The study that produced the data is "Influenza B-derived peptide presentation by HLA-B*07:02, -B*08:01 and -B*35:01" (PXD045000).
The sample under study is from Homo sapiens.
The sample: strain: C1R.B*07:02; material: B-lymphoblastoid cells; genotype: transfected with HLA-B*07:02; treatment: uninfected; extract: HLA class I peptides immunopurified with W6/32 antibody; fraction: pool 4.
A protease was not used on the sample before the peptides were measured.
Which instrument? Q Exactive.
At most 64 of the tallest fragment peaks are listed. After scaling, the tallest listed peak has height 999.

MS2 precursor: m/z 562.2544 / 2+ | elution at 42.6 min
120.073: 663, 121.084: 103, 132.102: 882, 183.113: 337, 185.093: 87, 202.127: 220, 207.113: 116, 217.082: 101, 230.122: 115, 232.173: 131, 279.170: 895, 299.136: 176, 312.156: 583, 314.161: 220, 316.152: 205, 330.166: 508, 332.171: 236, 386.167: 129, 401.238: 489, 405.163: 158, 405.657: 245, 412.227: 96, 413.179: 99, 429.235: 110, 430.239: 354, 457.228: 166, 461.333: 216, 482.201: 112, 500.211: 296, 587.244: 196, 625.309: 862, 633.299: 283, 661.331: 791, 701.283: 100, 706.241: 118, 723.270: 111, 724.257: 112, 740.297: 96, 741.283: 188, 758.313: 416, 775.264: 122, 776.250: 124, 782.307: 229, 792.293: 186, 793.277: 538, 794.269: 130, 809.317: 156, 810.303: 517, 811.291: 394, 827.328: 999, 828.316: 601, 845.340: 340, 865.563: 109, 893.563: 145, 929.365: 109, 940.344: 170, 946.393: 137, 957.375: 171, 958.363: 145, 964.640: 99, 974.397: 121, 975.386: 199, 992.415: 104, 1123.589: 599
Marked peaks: y1 at 132.102 | y2 at 279.170 | b2 at 185.093 | b3 at 299.136 | b4 at 386.167 | b5 at 500.211 | b6 at 587.244 | b7 at 701.283 | b8 at 758.313 | b9 at 845.340 | b10 at 992.415 | b5-18 at 482.201 | b8-18 at 740.297 | b8-17 at 741.283 | b9-18 at 827.328 | b9-17 at 828.316 | b10-18 at 974.397 | b10-17 at 975.386 | int(PNSN) at 413.179
Proposed peptide: SPNSNSNGSFL [99%]
Modified residues: none
Formula: C46H70N14O19
Theoretical neutral mass: 1122.4942 Da
Mass error: +0.1 ppm
Bond coverage: 9 of 10
Organism: Homo sapiens
Precursor neutral mass: 1122.494 Da
Stretches of unproven order: S1-P2